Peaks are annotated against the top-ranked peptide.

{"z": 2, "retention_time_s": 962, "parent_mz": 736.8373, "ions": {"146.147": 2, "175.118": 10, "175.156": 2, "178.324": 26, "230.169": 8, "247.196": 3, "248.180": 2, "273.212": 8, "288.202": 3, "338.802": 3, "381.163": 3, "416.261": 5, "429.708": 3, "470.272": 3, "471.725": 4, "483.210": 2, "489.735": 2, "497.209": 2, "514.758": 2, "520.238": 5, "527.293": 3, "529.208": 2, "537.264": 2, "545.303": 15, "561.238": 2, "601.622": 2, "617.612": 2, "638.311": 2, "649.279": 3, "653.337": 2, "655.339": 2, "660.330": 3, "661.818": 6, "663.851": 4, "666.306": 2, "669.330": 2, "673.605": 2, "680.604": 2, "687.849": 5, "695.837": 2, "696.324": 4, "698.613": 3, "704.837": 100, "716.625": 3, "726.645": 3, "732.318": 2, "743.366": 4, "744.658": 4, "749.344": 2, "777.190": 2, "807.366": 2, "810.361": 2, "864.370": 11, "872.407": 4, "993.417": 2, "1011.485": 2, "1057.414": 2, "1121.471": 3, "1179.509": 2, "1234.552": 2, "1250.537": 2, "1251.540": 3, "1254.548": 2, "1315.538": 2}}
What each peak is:
- 175.12: y1
- 288.20: y2
- 416.26: y3
- 545.30: y4
- 660.33: y5
- 807.37: y6
- 381.16: b1
- 537.26: b2
- 666.31: b3
- 1057.41: b6
- 529.21: b6++
- 527.29: y4-H2O
- 743.37: y6-CH4SO
- 872.41: y7-CH4SO
- 520.24: b2-NH3
- 649.28: b3-NH3
- 749.34: b4-CH4SO
- 864.37: b5-CH4SO
- 993.42: b6-CH4SO
- 1121.47: b7-CH4SO
- 1234.55: b8-CH4SO
- 638.31: a3
- 704.84: precursor-CH4SO++
- 230.17: cleaved tag
Ranked matches:
1. (+229.16)-C(+47.98)REM(+15.99)DEQIR - probable
Theoretical neutral mass: 1471.6598 Da; Error: +0.2 ppm; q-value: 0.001; Precursor neutral mass: 1471.660 Da

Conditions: Species sampled: Mus musculus. Sample conditions: strain: C57BL/6J; material: quadriceps muscle; extract: TiO2 phosphopeptide enrichment (acetyl-lysine flow-through); sex: female; mixed groups: young, aged, aged + Corylin, pooled reference. The peptides result from digestion with trypsin. The data come from Orbitrap Fusion Lumos.